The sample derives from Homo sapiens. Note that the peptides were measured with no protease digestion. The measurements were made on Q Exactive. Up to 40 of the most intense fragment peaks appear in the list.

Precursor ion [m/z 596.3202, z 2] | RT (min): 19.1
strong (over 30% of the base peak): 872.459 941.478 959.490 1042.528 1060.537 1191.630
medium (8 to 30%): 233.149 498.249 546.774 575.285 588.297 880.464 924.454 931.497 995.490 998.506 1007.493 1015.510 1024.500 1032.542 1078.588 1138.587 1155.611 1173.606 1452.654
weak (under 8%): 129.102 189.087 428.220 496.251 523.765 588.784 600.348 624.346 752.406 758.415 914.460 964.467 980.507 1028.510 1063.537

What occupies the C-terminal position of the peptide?
L/I (leucine or isoleucine).

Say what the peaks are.
* 233.149 = y2 +TL
* 964.467 = y9
* 1063.537 = y10 +V
* 600.348 = b5
* 758.415 = b7 +GT
* 872.459 = b8 +N
* 959.490 = b9 +S
* 1060.537 = b10 +T
* 523.765 = y10-NH3^2
* 428.220 = b8-NH3^2
* 941.478 = b9-H2O
* 1042.528 = b10-H2O
* 931.497 = a9
* 1032.542 = a10
* 1191.630 = prec

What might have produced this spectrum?
KVRSEGTNSTL
Estimated confidence: very high
Likely co-fragmented peptide: TPDQQKRSSF, 2+, precursor 597.30. Ions: y4 496.251, y5 624.346, y6 752.406, y7 880.464, y8 995.490, b9 1028.510